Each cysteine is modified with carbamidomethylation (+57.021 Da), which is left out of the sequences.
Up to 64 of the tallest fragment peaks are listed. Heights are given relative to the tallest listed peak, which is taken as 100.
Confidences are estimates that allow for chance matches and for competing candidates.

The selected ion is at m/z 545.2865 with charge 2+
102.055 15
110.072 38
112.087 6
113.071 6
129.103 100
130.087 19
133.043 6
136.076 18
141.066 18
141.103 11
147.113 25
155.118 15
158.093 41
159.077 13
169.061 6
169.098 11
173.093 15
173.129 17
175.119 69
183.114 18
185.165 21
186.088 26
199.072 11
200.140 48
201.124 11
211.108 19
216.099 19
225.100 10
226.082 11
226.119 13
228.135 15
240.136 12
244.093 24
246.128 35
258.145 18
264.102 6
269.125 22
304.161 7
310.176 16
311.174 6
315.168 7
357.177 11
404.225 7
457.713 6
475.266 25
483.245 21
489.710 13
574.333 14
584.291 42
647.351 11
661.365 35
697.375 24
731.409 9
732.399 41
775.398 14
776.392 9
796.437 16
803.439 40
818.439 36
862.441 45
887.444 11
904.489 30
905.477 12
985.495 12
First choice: NATAASVAAASR
How sure: 99%
Alternatives: none
Chemical formula: C43H76N16O17 | Calculated monoisotopic mass: 1088.5574 Da | Explained intensity: 31% | Source protein: Helix-turn-helix domain-containing protein (NCU02095, Q7SDB5) | Protein positions: 15-26 | Precursor neutral mass: 1088.558 Da | Residues whose order the peaks leave open: N1-A2, A9-S11
Marked peaks: y1+ = 175.12, y4+ = 404.23, y5+ = 475.27, y6+ = 574.33, y7+ = 661.37, y8+ = 732.40, y9+ = 803.44, y10+ = 904.49, b2+ = 186.09, b2-NH3+ = 169.06, b3-H2O+ = 269.13, a2+ = 158.09, int(ASV-H2O) = 240.14, int(ASV) = 258.15, int(ATAA) = 315.17, imm(R-NH3) = 112.09

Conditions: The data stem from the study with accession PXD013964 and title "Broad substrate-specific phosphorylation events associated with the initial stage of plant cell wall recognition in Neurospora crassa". The sample was prepared from Neurospora crassa. The protease used was trypsin. The experiment used Q Exactive as its mass spectrometer.